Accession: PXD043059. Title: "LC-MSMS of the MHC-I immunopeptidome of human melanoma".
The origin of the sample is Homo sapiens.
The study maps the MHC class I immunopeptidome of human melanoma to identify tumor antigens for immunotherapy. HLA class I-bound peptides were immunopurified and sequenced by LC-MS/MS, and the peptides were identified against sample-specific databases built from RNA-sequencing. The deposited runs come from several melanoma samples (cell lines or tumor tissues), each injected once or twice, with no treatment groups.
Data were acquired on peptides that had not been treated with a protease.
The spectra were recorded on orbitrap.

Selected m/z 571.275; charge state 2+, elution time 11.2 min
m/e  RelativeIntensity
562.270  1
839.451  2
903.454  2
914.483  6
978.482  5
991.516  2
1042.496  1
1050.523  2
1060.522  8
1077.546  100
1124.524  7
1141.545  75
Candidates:
1. KARM[Oxidation]ERDGY (possible)
Peak assignments:
  562.270 precursor-H2O++
  839.451 b7-CH4SO
  903.454 b7
  1141.545 precursor